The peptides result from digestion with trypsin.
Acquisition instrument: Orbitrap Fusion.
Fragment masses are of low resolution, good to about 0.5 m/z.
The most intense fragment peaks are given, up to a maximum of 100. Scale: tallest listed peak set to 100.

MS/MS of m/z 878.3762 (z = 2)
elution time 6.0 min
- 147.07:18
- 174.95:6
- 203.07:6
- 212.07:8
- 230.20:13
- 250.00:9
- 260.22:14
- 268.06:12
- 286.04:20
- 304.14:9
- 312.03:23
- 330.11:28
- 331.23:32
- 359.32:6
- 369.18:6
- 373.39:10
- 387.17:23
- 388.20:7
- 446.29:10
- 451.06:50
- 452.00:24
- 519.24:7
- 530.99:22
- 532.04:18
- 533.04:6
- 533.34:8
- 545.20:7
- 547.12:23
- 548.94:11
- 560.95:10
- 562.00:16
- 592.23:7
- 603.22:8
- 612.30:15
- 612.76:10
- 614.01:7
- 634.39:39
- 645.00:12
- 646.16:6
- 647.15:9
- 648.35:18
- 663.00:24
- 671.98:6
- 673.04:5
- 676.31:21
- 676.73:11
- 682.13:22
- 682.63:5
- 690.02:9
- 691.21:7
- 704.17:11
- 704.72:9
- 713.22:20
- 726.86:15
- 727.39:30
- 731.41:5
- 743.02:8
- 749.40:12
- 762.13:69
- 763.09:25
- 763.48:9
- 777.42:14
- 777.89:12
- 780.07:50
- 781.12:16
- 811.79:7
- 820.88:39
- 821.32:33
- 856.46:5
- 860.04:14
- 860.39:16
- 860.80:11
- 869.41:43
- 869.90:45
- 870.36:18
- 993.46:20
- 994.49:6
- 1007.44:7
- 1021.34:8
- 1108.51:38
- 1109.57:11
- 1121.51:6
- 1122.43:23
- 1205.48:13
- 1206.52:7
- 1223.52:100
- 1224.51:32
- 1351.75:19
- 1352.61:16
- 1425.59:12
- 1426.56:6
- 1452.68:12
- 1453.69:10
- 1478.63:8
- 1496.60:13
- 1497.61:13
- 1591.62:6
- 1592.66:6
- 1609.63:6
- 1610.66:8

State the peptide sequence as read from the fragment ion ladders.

With a charge of 2+, the precursor at m/z 878.3762 amounts to 1754.738 Da as a neutral molecule.

y ladder from the C-terminus, baseline water + proton = 19.018:
y1 147.07: +128.05 = K/Q
y2 260.22: +113.15 = L/I
y3 331.23: +71.01 = A
y4 446.29: +115.06 = D
y6 634.39: +188.10 = a gap, perhaps G + M, or S + T
y7 749.40: +115.01 = D
y9 993.46: +244.06 = a gap, perhaps D + E, or F + P, or L/I + M, or M(+15.99) + P
y10 1108.51: +115.05 = D
y11 1223.52: +115.01 = D
y12 1351.75: +128.23 = K/Q
y13 1452.68: +100.93 = T
MH+ minus the last y ion: 303.07 = a gap, perhaps F + R, or M(+15.99) + R

Stepping through the b ions from the N-terminus, beginning from a proton (1.007):
b2 203.07: +202.06 = a gap, perhaps A + M, or D + S, or T + T
b3 304.14: +101.07 = T
b 648.35: +344.21 = a gap of unknown composition
b 763.48: +115.13 = D
b 1007.44: +243.96 = a gap, perhaps D + E, or F + P, or L/I + M, or M(+15.99) + P
b 1122.43: +114.99 = D
b 1425.59: +303.16 = a gap, perhaps F + R, or M(+15.99) + R
b 1496.60: +71.01 = A
b 1609.63: +113.03 = L/I
Final b -> MH+ less water: 128.10 = K/Q

Partial sequence: [gap 202.06]TT(K/Q)DD[gap 243.96]D[gap 188.10]DAL(K/Q). I and L are not distinguished.

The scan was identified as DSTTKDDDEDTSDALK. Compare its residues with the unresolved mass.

202.06: DS, 202.059 by calculation
243.96: DE, 244.070 by calculation
188.10: TS, 188.080 by calculation
Calculated mass 1754.733 Da; observed 1754.738 Da.

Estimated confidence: secure
Peaks accounted for: 147.07 y1, 174.95 a2, 203.07 b2, 260.22 y2, 286.04 b3-H2O, 304.14 b3, 331.23 y3, 387.17 b4-H2O, 446.29 y4, 612.30 y11^2+ or b11^2+, 634.39 y6, 648.35 b6, 676.31 y12^2+, 726.86 y13^2+, 731.41 y7-H2O, 749.40 y7, 763.48 b7, 777.42 y14^2+, 820.88 y15^2+, 860.39 b8-H2O or y8-H2O, 869.41 p-H2O^2+, 993.46 y9, 994.49 y9 M+1, 1007.44 b9, 1108.51 y10, 1109.57 y10 M+1, 1122.43 b10, 1205.48 b11-H2O or y11-H2O, 1223.52 y11, 1224.51 y11 M+1, 1351.75 y12, 1352.61 y12 M+1, 1425.59 b13, 1426.56 b13 M+1, 1452.68 y13, 1453.69 y13 M+1, 1478.63 b14-H2O, 1496.60 b14, 1497.61 b14 M+1, 1591.62 b15-H2O, 1609.63 b15